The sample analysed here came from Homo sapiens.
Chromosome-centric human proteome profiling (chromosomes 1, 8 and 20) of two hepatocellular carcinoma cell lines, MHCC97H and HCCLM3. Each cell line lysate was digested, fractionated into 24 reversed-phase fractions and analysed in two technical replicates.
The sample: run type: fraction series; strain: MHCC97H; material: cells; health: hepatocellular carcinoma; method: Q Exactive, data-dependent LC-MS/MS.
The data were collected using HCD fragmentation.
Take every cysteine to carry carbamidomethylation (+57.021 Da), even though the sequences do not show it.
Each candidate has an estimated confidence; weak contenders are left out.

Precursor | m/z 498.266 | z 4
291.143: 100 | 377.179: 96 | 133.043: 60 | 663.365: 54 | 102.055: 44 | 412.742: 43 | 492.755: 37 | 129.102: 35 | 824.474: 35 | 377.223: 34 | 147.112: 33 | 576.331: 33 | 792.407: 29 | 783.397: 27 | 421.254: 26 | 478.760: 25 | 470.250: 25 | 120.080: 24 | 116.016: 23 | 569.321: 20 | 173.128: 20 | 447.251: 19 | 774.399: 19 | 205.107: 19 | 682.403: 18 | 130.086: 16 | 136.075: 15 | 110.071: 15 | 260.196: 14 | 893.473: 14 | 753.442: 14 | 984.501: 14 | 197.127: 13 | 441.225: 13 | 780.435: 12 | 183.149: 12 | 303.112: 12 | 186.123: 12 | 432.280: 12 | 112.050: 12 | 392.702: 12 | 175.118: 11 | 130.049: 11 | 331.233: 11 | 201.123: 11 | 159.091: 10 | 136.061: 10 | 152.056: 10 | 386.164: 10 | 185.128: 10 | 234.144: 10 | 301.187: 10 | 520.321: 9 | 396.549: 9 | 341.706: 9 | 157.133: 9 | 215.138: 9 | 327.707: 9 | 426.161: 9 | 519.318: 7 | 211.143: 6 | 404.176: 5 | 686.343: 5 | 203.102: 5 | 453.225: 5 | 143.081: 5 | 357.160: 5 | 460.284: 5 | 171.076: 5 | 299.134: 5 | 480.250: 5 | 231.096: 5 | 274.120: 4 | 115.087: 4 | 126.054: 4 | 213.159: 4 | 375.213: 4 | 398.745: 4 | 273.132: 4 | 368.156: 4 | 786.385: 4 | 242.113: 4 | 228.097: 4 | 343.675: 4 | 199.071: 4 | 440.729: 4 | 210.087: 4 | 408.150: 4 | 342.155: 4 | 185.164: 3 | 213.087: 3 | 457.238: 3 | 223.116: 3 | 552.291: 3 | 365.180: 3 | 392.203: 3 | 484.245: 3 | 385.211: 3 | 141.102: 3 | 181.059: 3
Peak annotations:
147.11: y1
260.20: y2
331.23: y3
432.28: y4
519.32: y5
576.33: y6
663.37: y7
792.41: y8
186.12: b2
470.25: b4
569.32: b5
682.40: b6
341.71: b6^2
753.44: b7
377.22: b7^2
824.47: b8
412.74: b8^2
984.50: b9
492.76: b9^2
129.10: y1-18
130.09: y1-17
774.40: y8-18
453.23: b4-17
552.29: b5-17
484.25: b9-17^2
303.11: int(AAC)
342.16: int(GFH)
421.25: int(HVIA)
441.23: int(GFHV)
102.06: immonium E
110.07: immonium H
120.08: immonium F
133.04: immonium C(cam)
Interpretation: KGFHVIAACLTESGSTALK
Confidence in the match: 0.99
PTMs: only the fixed ones
Molecular formula: C87H144N24O27S
Calculated monoisotopic mass: 1989.0353 Da
Share of listed intensity explained: 50%
Protein: Dehydrogenase/reductase SDR family member 9 (DHRS9, Q9BPW9)
Location: 52-70
Taxon: Homo sapiens
Measured neutral mass: 1989.035 Da
Order taken from the database: K1-G2, F3-H4, L10-T11